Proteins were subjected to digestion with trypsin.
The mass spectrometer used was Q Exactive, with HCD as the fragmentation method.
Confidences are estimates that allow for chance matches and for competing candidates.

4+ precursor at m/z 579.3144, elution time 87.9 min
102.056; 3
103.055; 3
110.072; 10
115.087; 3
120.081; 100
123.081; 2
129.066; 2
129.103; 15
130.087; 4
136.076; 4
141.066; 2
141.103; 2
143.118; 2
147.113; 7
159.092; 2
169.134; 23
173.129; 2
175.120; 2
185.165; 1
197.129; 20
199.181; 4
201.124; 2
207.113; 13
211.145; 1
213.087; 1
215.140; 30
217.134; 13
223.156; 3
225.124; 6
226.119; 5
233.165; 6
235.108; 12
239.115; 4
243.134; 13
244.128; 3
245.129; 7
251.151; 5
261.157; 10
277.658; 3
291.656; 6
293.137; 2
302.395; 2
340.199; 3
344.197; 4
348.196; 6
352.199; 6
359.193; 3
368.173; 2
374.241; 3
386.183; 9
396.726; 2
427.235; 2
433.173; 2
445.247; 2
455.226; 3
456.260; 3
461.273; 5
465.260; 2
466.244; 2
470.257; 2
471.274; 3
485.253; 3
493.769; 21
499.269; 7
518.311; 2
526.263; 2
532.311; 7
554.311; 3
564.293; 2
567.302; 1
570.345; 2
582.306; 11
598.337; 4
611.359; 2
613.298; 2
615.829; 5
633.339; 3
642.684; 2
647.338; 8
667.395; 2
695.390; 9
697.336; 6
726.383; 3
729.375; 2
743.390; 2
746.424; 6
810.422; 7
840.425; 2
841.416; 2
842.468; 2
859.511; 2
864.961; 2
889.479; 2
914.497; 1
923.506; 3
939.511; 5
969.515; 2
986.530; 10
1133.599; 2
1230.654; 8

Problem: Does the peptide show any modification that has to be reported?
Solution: Yes, it has a diglycine remnant of ubiquitin on K13.

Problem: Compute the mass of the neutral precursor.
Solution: 2313.228 Da, from (m/z − 1.00728) × 4.

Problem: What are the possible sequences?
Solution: ELFPVFTHLPFPK(+114.04)DASLNK
Confidence: 99%

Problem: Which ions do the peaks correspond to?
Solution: 102.056: a1 | 110.072: H immonium | 120.081: F immonium | 129.103: y1-H2O | 130.087: y1-NH3 | 147.113: y1 | 169.134: int PV-CO | 173.129: int SL-CO | 197.129: int PV | 201.124: int SL | 211.145: int LP | 215.140: a2 | 217.134: int FP-CO | 223.156: int HL-CO | 225.124: b2-H2O | 239.115: int TH | 243.134: b2 | 244.128: y2-NH3 | 245.129: int FP | 251.151: int HL | 261.157: y2 | 340.199: int PK(+114.04) | 344.197: int FPV | 352.199: int THL | 368.173: int FTH-H2O | 374.241: y3 | 386.183: int FTH | 445.247: y7++ | 455.226: int PK(+114.04)D | 461.273: y4 | 485.253: y8-NH3++ | 493.769: y8++ | 499.269: int FTHL | 526.263: int PK(+114.04)DA | 532.311: y5 | 567.302: y9++ | 582.306: int PVFTH | 613.298: int PK(+114.04)DAS | 615.829: y10++ | 647.338: y6 | 695.390: int PVFTHL | 726.383: int PK(+114.04)DASL | 864.961: y14++ | 889.479: y7 | 914.497: y15++ | 986.530: y8 | 1133.599: y9 | 1230.654: y10

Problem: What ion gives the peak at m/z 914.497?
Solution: m/z 914.497 represents y15++, namely the last 15 residues (VFTHLPFPKDASLNK), charge 2+.